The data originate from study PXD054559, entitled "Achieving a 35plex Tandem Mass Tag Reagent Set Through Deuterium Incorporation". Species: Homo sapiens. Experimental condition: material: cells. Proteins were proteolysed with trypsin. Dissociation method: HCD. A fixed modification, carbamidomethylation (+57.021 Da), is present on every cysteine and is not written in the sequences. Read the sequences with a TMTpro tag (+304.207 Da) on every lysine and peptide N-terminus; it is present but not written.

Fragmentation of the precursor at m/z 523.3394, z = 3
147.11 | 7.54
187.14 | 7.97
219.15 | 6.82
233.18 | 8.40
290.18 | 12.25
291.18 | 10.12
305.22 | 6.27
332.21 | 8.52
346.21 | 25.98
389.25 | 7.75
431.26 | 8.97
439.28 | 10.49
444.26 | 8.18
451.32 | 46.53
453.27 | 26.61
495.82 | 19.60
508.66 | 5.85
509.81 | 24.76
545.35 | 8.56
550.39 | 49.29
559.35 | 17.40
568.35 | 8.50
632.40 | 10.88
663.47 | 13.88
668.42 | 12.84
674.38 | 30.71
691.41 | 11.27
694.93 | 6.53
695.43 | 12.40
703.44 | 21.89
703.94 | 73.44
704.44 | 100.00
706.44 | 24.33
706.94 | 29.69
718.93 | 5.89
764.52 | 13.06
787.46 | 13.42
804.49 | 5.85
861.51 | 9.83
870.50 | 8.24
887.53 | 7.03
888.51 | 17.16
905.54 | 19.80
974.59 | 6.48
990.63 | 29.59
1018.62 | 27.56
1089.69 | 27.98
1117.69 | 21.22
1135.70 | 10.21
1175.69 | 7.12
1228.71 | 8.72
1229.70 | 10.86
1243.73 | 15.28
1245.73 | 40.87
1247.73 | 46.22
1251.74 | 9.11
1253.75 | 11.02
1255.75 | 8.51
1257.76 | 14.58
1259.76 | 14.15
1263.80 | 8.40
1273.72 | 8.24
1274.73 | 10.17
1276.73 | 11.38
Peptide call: RTEITIVK, probability 98%
Theoretical neutral mass: 1566.9954 Da; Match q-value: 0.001; Protein match: Septin-9 (SEPTIN9, Q9UHD8); Protein's organism: Homo sapiens; Neutral mass: 1566.996 Da; Order taken from the database: R1-E3
Annotated peaks:
451.32  y_1
550.39  y_2
663.47  y_3
764.52  y_4
691.41  b_3
346.21  b_3++
804.49  b_4
905.54  b_5
453.27  b_5++
1018.62  b_6
509.81  b_6++
1117.69  b_7
559.35  b_7++
1089.69  y_7-H2O
674.38  b_3-NH3
787.46  b_4-NH3
887.53  b_5-H2O
888.51  b_5-NH3
444.26  b_5-H2O++
990.63  a_6
305.22  cleaved tag